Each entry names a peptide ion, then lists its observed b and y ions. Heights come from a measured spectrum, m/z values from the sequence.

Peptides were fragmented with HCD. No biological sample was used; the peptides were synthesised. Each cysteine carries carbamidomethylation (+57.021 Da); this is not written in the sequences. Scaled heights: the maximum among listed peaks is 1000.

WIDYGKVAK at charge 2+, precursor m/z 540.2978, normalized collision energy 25
147.113 <120> [y1]
218.150 <80> [y2]
300.171 <210> [b2]
317.218 <20> [y3]
415.198 <50> [b3]
447.258 <20> [y8^2]
502.335 <60> [y5]
665.398 <130> [y6]
780.425 <1000> [y7]
862.446 <30> [b7]
893.509 <180> [y8]
933.483 <70> [b8]

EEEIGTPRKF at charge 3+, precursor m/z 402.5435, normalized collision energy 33
166.086 <70> [y1]
259.092 <60> [b2]
274.171 <290> [y4^2]
294.181 <30> [y2]
324.695 <70> [y5^2]
353.206 <150> [y6^2]
409.748 <70> [y7^2]
450.282 <40> [y3]
474.269 <20> [y8^2]
520.772 <30> [b9^2]
547.335 <1000> [y4]
648.383 <80> [y5]
705.404 <570> [y6]
818.488 <30> [y7]

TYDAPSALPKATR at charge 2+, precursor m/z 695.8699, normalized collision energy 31
175.119 <50> [y1]
265.118 <200> [b2]
276.167 <20> [y2]
347.204 <30> [y3]
380.145 <660> [b3]
422.256 <30> [y8^2]
451.182 <100> [b4]
470.782 <560> [y9^2]
475.299 <10> [y4]
506.301 <210> [y10^2]
548.235 <10> [b5]
563.814 <100> [y11^2]
572.352 <420> [y5]
645.346 <40> [y12^2]
685.436 <100> [y6]
706.304 <10> [b7]
756.473 <80> [y7]
819.388 <10> [b8]
843.505 <150> [y8]
940.557 <1000> [y9]
1011.595 <130> [y10]
1126.621 <250> [y11]

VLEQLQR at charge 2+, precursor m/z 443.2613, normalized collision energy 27
175.119 <80> [y1]
213.160 <280> [b2]
303.178 <90> [y2]
342.202 <20> [b3]
393.727 <60> [y6^2]
416.262 <110> [y3]
470.261 <10> [b4]
544.320 <270> [y4]
673.363 <1000> [y5]
786.447 <230> [y6]

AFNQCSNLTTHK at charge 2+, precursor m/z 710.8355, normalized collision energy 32
147.113 <130> [y1]
219.113 <540> [b2]
284.172 <400> [y2]
333.156 <210> [b3]
385.219 <260> [y3]
461.214 <130> [b4]
486.267 <350> [y4]
599.351 <130> [y5]
601.783 <350> [y10^2]
675.317 <90> [y11^2]
713.394 <170> [y6]
800.426 <570> [y7]
960.457 <1000> [y8]
1088.515 <370> [y9]
1202.558 <420> [y10]